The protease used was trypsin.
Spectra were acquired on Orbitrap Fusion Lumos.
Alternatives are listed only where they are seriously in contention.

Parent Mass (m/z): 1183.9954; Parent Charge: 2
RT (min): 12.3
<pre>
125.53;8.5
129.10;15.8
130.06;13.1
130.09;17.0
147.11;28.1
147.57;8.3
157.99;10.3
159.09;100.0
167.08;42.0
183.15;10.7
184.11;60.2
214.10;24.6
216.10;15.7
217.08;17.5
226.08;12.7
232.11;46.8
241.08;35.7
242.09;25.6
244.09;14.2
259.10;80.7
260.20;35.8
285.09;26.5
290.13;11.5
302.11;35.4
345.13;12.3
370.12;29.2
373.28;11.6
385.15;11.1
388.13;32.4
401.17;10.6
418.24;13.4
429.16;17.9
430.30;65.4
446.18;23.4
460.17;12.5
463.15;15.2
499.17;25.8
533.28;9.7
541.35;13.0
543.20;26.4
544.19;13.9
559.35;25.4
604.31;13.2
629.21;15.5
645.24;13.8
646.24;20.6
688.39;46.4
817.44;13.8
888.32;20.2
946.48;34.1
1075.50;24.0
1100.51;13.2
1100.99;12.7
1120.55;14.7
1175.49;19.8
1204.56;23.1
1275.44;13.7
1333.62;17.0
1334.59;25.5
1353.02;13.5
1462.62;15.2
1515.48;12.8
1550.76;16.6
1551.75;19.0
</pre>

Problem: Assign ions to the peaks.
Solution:
imm(W)	159.09
y(4)	430.30
a(2)	232.11
y(6)	688.39
y(2)	260.20
WD internal	302.11
y(8)	946.48
EEE internal	388.13
EEE-18 internal	370.12
y(1)	147.11
b(4)-18	543.20
b(2)-18	242.09
y(5)	559.35
y(9)	1075.50
b(3)	446.18
y(10)	1204.56
b(7)-17	888.32
p-17^2	1175.49
b(3)-17	429.16
DT internal	217.08
y(1)-17	130.09
y(11)	1333.62
y(1)-18	129.10
TN internal	216.10
y(12)	1462.62
NE internal	244.09
b(4)-17	544.19
b(5)-17	645.24
y(7)	817.44
b(10)-17	1275.44
NE-18 internal	226.08
DTNE internal	460.17
y(3)	373.28

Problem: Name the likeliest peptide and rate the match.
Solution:
#1 QMWDTNEEEEEEEEEGLLK (confidence 99%)

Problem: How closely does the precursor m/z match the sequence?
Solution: m/z calculated: 1183.9945. Resulting error: +0.8 ppm.

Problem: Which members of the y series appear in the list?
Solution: y1, y2, y3, y4, y5, y6, y7, y8, y9, y10, y11 and y12.

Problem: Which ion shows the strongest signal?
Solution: m/z 159.09 is assigned as imm(W), that is, the immonium ion of tryptophan.